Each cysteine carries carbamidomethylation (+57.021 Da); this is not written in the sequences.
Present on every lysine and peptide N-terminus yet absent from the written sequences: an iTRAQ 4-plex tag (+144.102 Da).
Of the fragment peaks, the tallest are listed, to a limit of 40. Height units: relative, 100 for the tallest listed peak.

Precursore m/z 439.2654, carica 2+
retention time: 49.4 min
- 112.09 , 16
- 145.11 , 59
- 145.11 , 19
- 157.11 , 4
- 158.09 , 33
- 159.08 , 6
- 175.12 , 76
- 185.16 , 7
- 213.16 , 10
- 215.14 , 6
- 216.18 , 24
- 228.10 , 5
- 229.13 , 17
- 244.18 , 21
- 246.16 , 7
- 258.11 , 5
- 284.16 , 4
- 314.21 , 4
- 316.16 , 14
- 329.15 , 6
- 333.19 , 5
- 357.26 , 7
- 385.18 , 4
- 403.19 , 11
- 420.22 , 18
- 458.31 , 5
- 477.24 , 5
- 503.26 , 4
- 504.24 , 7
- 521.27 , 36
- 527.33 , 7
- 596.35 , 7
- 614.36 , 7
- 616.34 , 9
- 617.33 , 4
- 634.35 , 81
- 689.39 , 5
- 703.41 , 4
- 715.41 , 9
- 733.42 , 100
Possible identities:
1. TVLSSAR (confident)
Modified residues: only the fixed ones
Chemical formula: C34[13C]3H68N11[15N]O12
Mass error: +1.3 ppm
Matched intensity: 42%
Backbone bonds with an ion: 4 of 6
Organism: Mus musculus
Measured neutral mass: 876.516 Da
Residues the ladder does not order: V2-L3, S5-A6
Fragment matches:
m/z 175.12: y1+
m/z 333.19: y3+
m/z 420.22: y4+
m/z 246.16: b1+
m/z 458.31: b3+
m/z 703.41: b6+
m/z 157.11: y1-H2O+
m/z 158.09: y1-NH3+
m/z 229.13: y2-NH3+
m/z 316.16: y3-NH3+
m/z 403.19: y4-NH3+
m/z 527.33: b4-H2O+
m/z 614.36: b5-H2O+
m/z 112.09: imm R-NH3
m/z 145.11: whole tag

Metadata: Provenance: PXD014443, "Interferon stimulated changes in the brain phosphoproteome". The sample was obtained from Mus musculus. Urea/thiourea lysis, reduction/alkylation, trypsin digestion, 4-plex iTRAQ labelling, phosphopeptide enrichment into single, multi and non-phosphorylated pools, offline HILIC fractionation (10 fractions), DDA on Q Exactive Plus. Sample details: material: primary astrocytes; extract: singly phosphorylated peptides; fraction: 2. Protease for the digest: trypsin.